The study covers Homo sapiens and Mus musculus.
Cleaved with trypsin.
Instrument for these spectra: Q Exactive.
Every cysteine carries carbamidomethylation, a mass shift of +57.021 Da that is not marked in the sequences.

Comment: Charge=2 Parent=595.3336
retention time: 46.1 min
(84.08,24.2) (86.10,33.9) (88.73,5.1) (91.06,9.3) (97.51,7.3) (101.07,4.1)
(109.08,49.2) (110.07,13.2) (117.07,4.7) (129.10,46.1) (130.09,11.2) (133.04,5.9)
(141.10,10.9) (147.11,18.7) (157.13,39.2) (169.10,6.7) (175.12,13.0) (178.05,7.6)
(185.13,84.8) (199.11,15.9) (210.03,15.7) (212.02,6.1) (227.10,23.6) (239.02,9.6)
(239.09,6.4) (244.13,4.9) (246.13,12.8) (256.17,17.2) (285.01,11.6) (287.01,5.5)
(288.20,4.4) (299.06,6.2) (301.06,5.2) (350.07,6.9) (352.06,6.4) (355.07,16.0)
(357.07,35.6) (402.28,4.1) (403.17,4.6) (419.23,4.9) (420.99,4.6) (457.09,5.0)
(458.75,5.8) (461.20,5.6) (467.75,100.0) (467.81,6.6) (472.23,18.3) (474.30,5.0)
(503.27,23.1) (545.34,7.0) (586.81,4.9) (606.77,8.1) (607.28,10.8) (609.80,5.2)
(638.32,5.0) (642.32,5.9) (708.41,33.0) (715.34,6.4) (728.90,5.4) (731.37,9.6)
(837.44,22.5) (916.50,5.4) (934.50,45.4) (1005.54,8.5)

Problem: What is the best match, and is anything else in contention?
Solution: ALAPEYAKAAGK
Conf.: 99%
Alternative assignments: nothing close

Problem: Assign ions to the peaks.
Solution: 147.11 is y1; 474.30 is y5; 545.34 is y6; 708.41 is y7; 837.44 is y8; 419.23 is y8++; 934.50 is y9; 467.75 is y9++; 1005.54 is y10; 503.27 is y10++; 185.13 is b2; 256.17 is b3; 129.10 is y1-H2O; 130.09 is y1-NH3; 916.50 is y9-H2O; 458.75 is y9-H2O++; 157.13 is a2; 586.81 is precursor-NH3++; 141.10 is internal AP-CO; 169.10 is internal AP; 199.11 is internal PE-CO; 227.10 is internal PE; 461.20 is internal APEY; 84.08 is immonium K-NH3; 86.10 is immonium L/I

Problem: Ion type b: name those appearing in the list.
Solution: b2 and b3.

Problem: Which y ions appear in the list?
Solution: y1, y5, y6, y7, y8, y9 and y10.

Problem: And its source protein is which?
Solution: Protein disulfide-isomerase (P4HB, P07237, Homo sapiens), residues 58 to 69.